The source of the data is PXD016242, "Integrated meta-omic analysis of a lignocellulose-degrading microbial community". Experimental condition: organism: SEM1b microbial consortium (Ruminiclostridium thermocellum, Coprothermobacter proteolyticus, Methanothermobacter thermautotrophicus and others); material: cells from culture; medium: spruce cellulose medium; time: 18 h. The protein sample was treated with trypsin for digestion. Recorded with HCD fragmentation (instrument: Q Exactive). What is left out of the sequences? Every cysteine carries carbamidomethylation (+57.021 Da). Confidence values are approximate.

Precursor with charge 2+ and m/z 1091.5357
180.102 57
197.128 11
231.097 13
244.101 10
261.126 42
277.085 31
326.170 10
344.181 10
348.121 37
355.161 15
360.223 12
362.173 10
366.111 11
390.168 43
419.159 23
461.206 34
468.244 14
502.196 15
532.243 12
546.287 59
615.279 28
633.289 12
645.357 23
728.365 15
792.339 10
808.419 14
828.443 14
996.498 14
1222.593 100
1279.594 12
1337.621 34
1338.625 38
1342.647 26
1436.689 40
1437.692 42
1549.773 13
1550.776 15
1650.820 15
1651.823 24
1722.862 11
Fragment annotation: 360.223 [y3 +NVK], 546.287 [y5 +GE], 645.357 [y6 +V], 808.419 [y7 +Y], 996.498 [y9 +ST], 1222.593 [y11 +PE], 1337.621 [y12 +D], 1436.689 [y13 +V], 1549.773 [y14 +I], 1650.820 [y15 +T], 261.126 [b2 +IM[+15.9949]], 390.168 [b3 +E], 461.206 [b4 +A], 532.243 [b5 +A], 633.289 [b6 +T], 197.128 [b2-CH4SO], 326.170 [b3-CH4SO], 468.244 [b5-CH4SO], 615.279 [b6-H2O], 728.365 [b7-H2O], 362.173 [a3], 277.085 [int M[+15.9949]E], 348.121 [int M[+15.9949]EA], 419.159 [int M[+15.9949]EAA], 1338.625 [y12 iso1], 1437.692 [y13 iso1], 1550.776 [y14 iso1], 1651.823 [y15 iso1]
Potential peptides:
- IM[+15.9949]EAATIVDPESTYVGENVK: confident, 99%
PTMs: oxidation on M2 | Elemental formula: C94H152N22O35S | Mass error: +2.6 ppm | Bonds covered: 13 of 19 | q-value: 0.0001 | Source protein: Bifunctional protein GlmU (glmU, B5Y8K8) | Taxon: Coprothermobacter proteolyticus